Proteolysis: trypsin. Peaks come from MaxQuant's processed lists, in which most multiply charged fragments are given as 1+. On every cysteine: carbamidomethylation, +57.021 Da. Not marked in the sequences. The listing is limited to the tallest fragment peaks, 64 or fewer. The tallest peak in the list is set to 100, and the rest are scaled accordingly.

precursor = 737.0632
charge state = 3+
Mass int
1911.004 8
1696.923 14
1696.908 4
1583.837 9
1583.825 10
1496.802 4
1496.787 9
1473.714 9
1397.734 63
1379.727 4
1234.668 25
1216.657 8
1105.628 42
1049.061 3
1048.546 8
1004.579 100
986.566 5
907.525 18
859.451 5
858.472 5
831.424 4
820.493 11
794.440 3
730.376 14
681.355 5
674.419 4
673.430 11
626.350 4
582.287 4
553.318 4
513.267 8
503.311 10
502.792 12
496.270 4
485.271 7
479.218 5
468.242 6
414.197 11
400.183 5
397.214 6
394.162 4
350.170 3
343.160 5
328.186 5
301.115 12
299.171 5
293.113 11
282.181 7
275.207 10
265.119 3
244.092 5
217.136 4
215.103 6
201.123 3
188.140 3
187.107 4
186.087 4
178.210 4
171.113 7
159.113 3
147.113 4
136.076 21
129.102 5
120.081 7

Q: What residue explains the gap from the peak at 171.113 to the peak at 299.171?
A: The gap comes to 128.058. The residue that fits is glutamine (Q), residue mass 128.059.

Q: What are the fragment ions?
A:
120.08 immonium F
129.10 y1-H2O
136.08 immonium Y
147.11 y1
171.11 b2
186.09 int. GQ
187.11 y3-NH3^2+
201.12 int. LS
215.10 int. DV
244.09 int. QD
265.12 int. YE-CO
275.21 y2
293.11 int. YE
299.17 b3
301.12 int. GQD
328.19 int. DVL
343.16 int. QDV
350.17 int. SVY
394.16 int. YET
400.18 int. GQDV
414.20 b4
485.27 a5
502.79 y9^2+
513.27 b5
553.32 y10^2+
626.35 b6
673.43 y6
794.44 b8-H2O
820.49 y7
907.53 y8
986.57 y9-H2O
1004.58 y9
1048.55 y19^2+
1105.63 y10
1216.66 y11-H2O
1234.67 y11
1379.73 y12-H2O
1397.73 y12
1496.80 y13
1583.84 y14
1696.92 y15
1911.00 y17

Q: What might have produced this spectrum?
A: LGQDVLSVYETPSFGLLDKK
Estimated probability: 99%

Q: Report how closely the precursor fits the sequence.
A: 0.0 ppm, based on a calculated m/z of 737.0632.

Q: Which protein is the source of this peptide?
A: Eukaryotic translation initiation factor 3 subunit B (LOC113494682, A0A7E5VL21, Trichoplusia ni), residues 318 to 337.

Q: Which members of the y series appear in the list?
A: y1, y2, y6, y7, y8, y9, y10, y11, y12, y13, y14, y15, y17 and y19.